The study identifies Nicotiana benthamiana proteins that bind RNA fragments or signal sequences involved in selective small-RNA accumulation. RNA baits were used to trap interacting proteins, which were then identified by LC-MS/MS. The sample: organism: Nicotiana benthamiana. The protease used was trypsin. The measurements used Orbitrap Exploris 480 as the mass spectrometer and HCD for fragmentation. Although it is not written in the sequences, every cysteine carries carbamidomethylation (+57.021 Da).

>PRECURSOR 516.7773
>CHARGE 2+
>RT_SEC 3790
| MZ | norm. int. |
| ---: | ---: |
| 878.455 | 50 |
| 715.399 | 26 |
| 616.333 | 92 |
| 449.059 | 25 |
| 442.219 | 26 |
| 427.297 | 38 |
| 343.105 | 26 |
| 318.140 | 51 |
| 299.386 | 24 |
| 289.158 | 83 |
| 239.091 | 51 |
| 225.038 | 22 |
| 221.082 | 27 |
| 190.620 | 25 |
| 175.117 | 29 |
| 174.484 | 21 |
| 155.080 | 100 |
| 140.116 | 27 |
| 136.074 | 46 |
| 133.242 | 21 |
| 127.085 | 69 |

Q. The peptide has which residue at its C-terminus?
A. Arginine (R).

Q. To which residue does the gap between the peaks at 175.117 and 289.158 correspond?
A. The observed gap, 114.041, agrees with the residue mass of asparagine (N), 114.043.

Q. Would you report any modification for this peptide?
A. No modifications to list.

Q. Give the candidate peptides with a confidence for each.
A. GPYVVIDNR (confident, 99%)

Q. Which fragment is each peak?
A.
a2	127.085
Imm-Y	136.074
b2	155.080
y1	175.117
y2	289.158
b3	318.140
y5	616.333
y6	715.399
y7	878.455

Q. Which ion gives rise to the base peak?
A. The peak at m/z 155.080 is assigned to b2, which represents the first 2 residues (GP), charge 1+.

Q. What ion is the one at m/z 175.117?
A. The ion y1 gives the peak at m/z 175.117; it corresponds to the last residue (R), charge 1+.